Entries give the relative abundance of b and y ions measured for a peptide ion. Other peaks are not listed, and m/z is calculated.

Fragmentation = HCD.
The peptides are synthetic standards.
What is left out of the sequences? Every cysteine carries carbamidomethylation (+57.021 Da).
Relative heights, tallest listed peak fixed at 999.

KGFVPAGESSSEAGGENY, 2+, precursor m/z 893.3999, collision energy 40
182.081|411 <y1>
186.124|111 <b2>
296.124|351 <y2>
333.192|287 <b3>
432.261|999 <b4>
437.227|41 <b9²⁺>
600.350|115 <b6>
657.372|68 <b7>
786.414|294 <b8>
873.446|59 <b9>
960.479|84 <b10>
1047.510|109 <b11>
1176.553|95 <b12>

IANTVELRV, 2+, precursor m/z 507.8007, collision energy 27
118.086|18 <y1>
185.128|433 <b2>
274.187|28 <y2>
299.171|115 <b3>
358.719|12 <y6²⁺>
387.271|112 <y3>
400.219|72 <b4>
415.740|61 <y7²⁺>
449.261|23 <b8²⁺>
451.259|24 <y8²⁺>
499.287|235 <b5>
516.314|405 <y4>
615.382|439 <y5>
716.430|337 <y6>
830.473|999 <y7>
901.510|541 <y8>

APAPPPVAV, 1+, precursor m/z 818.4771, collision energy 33
118.086|2 <y1>
169.097|93 <b2>
189.123|9 <y2>
240.134|30 <b3>
288.192|6 <y3>
337.187|88 <b4>
385.245|113 <y4>
434.240|34 <b5>
482.297|745 <y5>
531.293|7 <b6>
579.350|999 <y6>
630.361|32 <b7>
650.387|41 <y7>
701.398|26 <b8>
747.440|6 <y8>

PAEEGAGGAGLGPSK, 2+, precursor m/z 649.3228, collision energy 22
147.113|129 <y1>
169.097|657 <b2>
234.145|31 <y2>
298.140|730 <b3>
331.198|257 <y3>
388.219|571 <y4>
427.182|919 <b4>
484.204|164 <b5>
501.303|77 <y5>
555.241|610 <b6>
558.325|308 <y6>
565.278|274 <y13²⁺>
600.796|149 <y14²⁺>
612.262|146 <b7>
669.284|50 <b8>
686.383|243 <y8>
740.321|167 <b9>
743.405|999 <y9>
814.442|240 <y10>
871.463|897 <y11>
910.427|215 <b11>
967.448|82 <b12>
1000.506|489 <y12>
1129.548|446 <y13>
1151.533|76 <b14>
1200.585|193 <y14>